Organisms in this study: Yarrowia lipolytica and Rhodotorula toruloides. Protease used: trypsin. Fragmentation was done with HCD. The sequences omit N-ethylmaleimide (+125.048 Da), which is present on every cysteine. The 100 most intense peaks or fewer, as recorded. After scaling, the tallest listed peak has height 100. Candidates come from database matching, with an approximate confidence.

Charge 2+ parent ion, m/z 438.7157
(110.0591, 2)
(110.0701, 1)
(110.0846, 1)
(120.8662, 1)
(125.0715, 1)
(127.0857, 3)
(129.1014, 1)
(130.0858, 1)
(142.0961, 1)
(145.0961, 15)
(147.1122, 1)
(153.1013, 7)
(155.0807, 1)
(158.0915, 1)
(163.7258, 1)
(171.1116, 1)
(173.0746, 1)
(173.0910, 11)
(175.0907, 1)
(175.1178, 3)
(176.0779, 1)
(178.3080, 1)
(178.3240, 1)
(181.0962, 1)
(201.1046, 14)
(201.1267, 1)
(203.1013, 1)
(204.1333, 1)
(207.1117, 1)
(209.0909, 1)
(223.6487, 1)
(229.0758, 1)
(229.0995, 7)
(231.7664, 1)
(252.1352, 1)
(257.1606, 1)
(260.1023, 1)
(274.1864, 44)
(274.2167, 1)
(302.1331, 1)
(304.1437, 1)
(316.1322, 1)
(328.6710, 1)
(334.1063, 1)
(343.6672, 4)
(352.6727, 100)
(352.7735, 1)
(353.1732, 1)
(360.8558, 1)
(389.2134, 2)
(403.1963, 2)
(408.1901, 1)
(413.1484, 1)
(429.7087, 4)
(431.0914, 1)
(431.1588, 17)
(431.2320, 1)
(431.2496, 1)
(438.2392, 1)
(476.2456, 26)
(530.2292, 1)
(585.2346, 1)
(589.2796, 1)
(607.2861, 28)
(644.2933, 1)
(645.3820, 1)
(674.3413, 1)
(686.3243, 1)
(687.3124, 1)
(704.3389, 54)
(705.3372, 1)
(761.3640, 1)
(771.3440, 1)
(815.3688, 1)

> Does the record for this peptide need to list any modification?
No, none to report.

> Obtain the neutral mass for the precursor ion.
875.417 Da, which is the difference m/z − 1.00728 multiplied by 2.

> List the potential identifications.
ATPMSDVR
Conf.: confident

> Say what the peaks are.
- 175.1178: y1 +R
- 274.1864: y2 +V
- 389.2134: y3 +D
- 476.2456: y4 +S
- 607.2861: y5 +M
- 304.1437: y5^2
- 704.3389: y6 +P
- 352.6727: y6^2
- 403.1963: y7^2 +T
- 173.0910: b2 +AT
- 158.0915: y1-NH3
- 257.1606: y2-NH3
- 589.2796: y5-H2O
- 686.3243: y6-H2O
- 687.3124: y6-NH3
- 343.6672: y6-H2O^2
- 155.0807: b2-H2O
- 252.1352: b3-H2O
- 585.2346: b6-H2O
- 145.0961: a2
- 429.7087: precursor-H2O^2
- 201.1046: internal-PM-CO
- 229.0995: internal-PM
- 302.1331: internal-SDV
- 316.1322: internal-PMS
- 334.1063: internal-MSD
- 431.1588: internal-PMSD
- 530.2292: internal-PMSDV
- 353.1732: y6^2 13C
- 705.3372: y6 13C

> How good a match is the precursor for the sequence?
The error is -0.3 ppm relative to the theoretical m/z of 438.7158.